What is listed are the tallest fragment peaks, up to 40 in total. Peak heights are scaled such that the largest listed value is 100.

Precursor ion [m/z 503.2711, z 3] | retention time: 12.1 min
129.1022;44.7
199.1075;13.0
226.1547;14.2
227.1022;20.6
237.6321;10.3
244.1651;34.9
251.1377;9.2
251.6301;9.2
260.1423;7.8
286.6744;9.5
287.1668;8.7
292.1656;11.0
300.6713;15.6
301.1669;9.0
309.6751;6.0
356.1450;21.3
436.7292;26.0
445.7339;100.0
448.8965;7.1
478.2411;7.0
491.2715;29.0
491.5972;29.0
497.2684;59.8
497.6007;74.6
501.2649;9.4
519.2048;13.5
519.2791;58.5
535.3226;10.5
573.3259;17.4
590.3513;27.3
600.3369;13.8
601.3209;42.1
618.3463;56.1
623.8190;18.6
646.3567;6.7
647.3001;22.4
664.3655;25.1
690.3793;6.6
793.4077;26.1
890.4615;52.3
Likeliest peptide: QPRHVPEEYKPK - 99%
Modified residues: none
Chemical formula: C68H106N20O19
Calculated mass: 1506.7943 Da
Precursor error: -1.9 ppm
Matched intensity: 89%
Neutral mass: 1506.791 Da
Interpreted peaks:
129.10 → y(1)-H2O+
199.11 → internal PE-CO
226.15 → y(2)-H2O+
227.10 → internal PE
244.17 → y(2)+
251.14 → b(4)-H2O++
251.63 → b(4)-NH3++
260.14 → b(4)++
292.17 → internal YK
300.67 → b(5)-H2O++
301.17 → b(5)-NH3++
309.68 → b(5)++
356.15 → internal PEE
436.73 → y(7)-H2O++
445.73 → y(7)++
478.24 → b(8)-H2O++
497.27 → prec-H2O+++
497.60 → prec-NH3+++
501.26 → b(4)-H2O+
519.20 → internal PEEY
519.28 → b(4)+
535.32 → y(4)+
590.35 → a(5)+
600.34 → b(5)-H2O+
601.32 → b(5)-NH3+
618.35 → b(5)+
623.82 → b(10)-H2O++
646.36 → y(5)-H2O+
647.30 → internal PEEYK
664.37 → y(5)+
690.38 → y(11)++
793.41 → y(6)+
890.46 → y(7)+

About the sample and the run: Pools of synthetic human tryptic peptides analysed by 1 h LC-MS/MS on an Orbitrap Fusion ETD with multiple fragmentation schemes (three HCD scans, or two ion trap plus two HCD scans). Sample conditions: run type: standard. Method used for fragmentation: HCD. Source: synthetic peptides.